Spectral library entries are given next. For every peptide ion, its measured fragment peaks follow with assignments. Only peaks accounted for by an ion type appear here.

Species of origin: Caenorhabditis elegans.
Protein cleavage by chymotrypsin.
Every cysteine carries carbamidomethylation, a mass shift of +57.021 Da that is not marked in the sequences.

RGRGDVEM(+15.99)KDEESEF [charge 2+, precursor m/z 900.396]
[277.118,4] <y2-H2O>
[370.231,14] <b3>
[385.699,10] <b7^2+>
[523.264,5] <b9^2+>
[525.253,20] <b5-NH3>
[542.280,12] <b5>
[572.266,6] <b10-NH3^2+>
[613.354,4] <a6>
[624.322,7] <b6-NH3>
[641.348,4] <b6>
[709.820,4] <b12^2+>
[742.393,4] <a7>
[753.362,29] <b7-NH3>
[770.391,11] <b7>
[817.858,5] <b14^2+>
[853.424,11] <b8-CH4SO>
[883.371,7] <y7>
[966.404,7] <y8-CH4SO>
[1096.549,100] <b10-CH4SO>
[1160.549,22] <b10>
[1194.514,7] <y10-CH4SO>
[1225.592,14] <b11-CH4SO>
[1354.636,27] <b12-CH4SO>
[1441.670,9] <b13-CH4SO>
[1570.711,30] <b14-CH4SO>
[1579.680,5] <y14-CH4SO>
Probability correct: 0.99

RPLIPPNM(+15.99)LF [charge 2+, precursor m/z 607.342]
[120.081,16] <immonium F>
[166.086,11] <y1>
[212.103,12] <int PN>
[254.161,4] <b2>
[279.170,6] <y2>
[289.195,15] <b5^2+>
[309.156,18] <int PPN>
[337.723,5] <b6^2+>
[367.245,13] <b3>
[394.743,6] <b7^2+>
[452.335,59] <a4>
[456.191,19] <int PPNM(+15.99)>
[459.259,4] <b8-H2O^2+>
[480.330,100] <b4>
[569.278,5] <int PPNM(+15.99)L>
[577.383,5] <b5>
[637.300,5] <y5>
[670.357,31] <y6-CH4SO>
[734.356,22] <y6>
[760.484,8] <a7>
[788.479,49] <b7>
[871.513,13] <b8-CH4SO>
[935.514,42] <b8>
Probability correct: 0.99